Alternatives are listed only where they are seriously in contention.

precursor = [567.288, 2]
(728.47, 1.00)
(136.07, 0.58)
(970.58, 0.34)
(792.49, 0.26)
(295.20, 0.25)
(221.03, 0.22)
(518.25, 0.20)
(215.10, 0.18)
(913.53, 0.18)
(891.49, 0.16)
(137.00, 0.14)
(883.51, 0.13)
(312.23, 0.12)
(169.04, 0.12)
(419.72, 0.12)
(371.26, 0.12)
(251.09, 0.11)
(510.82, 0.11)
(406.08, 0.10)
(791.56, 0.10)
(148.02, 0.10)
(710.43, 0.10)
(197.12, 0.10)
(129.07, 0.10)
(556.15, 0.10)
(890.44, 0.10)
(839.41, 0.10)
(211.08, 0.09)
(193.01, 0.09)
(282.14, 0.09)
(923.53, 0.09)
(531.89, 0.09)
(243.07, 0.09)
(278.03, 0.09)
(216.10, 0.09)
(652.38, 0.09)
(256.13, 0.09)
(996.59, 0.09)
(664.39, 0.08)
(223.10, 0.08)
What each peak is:
  371.26 y3
  518.25 y4
  728.47 y6
  913.53 y8
  970.58 y9
  221.03 b2
  278.03 b3
  406.08 b4
  710.43 y6-H2O
Match: YGGQPLFSEK[Label:13C(6)15N(2)] - high
Modifications: a heavy SILAC label on K10
Calculated mass: 1132.5644 Da
Backbone bonds with an ion: 6 of 9
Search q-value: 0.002
From protein: Heterogeneous nuclear ribonucleoprotein U-like protein 2 (HNRNPUL2, Q1KMD3)
Protein positions: 264-273
Taxon: Homo sapiens
Order taken from the database: P5-L6, S8-K10

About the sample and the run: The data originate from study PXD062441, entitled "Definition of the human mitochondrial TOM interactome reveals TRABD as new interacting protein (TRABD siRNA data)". Species of origin: Homo sapiens. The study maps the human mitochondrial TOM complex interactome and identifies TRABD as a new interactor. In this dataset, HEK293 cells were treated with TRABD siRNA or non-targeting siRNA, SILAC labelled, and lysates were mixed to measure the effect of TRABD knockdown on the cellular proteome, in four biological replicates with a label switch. The digestion used trypsin. For these measurements the instrument was Orbitrap Ascend and fragmentation was done by HCD. The fragment scans are low resolution (about ±0.5 m/z).